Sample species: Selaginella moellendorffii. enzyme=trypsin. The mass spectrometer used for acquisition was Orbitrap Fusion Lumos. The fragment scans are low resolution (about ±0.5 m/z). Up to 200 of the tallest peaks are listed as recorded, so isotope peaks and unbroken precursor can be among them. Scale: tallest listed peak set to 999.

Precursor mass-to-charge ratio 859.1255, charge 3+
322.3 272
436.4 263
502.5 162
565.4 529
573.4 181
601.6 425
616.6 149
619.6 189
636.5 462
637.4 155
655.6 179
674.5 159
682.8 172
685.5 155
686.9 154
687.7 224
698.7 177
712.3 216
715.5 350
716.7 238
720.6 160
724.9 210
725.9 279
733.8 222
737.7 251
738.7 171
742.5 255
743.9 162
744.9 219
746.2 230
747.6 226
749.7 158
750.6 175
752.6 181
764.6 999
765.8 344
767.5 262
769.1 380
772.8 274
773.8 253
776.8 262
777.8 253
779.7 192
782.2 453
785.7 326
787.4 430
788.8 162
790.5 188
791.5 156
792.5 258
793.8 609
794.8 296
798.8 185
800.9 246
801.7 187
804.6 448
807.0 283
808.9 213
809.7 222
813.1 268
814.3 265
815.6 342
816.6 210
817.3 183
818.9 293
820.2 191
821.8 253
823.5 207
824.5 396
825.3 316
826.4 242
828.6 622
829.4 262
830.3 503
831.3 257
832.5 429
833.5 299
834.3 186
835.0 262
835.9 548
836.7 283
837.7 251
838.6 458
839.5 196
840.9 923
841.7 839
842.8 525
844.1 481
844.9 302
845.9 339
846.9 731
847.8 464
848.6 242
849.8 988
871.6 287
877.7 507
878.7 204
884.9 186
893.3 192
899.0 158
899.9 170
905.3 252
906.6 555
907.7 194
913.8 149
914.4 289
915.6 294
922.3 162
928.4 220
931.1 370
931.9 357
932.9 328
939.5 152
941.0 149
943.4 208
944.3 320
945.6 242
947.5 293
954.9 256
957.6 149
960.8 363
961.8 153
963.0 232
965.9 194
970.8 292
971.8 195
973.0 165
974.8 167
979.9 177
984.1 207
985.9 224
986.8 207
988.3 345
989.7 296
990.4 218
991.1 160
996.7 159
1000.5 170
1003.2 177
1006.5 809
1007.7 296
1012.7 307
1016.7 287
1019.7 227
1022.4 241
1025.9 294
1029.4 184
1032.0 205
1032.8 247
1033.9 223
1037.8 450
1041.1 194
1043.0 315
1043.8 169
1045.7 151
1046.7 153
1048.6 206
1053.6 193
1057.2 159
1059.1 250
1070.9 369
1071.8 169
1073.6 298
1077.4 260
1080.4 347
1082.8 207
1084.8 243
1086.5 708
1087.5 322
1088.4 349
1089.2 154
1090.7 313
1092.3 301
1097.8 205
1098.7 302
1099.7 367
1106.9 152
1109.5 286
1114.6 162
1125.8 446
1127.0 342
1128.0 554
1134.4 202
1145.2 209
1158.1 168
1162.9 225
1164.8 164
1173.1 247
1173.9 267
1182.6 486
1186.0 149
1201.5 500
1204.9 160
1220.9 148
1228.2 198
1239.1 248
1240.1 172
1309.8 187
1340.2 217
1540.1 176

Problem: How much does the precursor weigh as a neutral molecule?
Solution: Neutral mass = 3 × (m/z − 1.00728) = 2574.355 Da.

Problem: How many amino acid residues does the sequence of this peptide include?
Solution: Residues: 23.

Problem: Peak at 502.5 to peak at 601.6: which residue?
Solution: gap=99.1; residue=valine (V); residue mass=99.1

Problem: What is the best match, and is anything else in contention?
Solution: {"VLFAAVNPEAILAM[Oxidation]ELLQAENFR": "firm, 99%"}

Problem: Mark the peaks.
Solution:
322.3,y2
436.4,y3
502.5,b5
565.4,y4
601.6,b6
636.5,y5
637.4,y5 isotope
655.6,b13++
715.5,b7
764.6,y6
793.8,b15++
877.7,y7
878.7,y7 isotope
906.6,b17++
931.1,y16++
970.8,b18++
988.3,y17++
1006.5,b19++
1012.7,b10
1037.8,y18++
1070.9,b20++
1125.8,b11
1127.0,b11 isotope
1128.0,b21++
1201.5,b22++
1309.8,b13

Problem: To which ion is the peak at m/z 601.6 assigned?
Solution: It is b6 at m/z 601.6: the first 6 residues (VLFAAV), charge 1+.

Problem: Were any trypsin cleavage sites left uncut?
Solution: Missed sites: 0.

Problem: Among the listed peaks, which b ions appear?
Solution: b5, b6, b7, b10, b11, b13, b15, b17, b18, b19, b20, b21 and b22.

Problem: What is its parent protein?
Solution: Uncharacterized protein (SELMODRAFT_418784, D8S6D5), residues 132 to 154.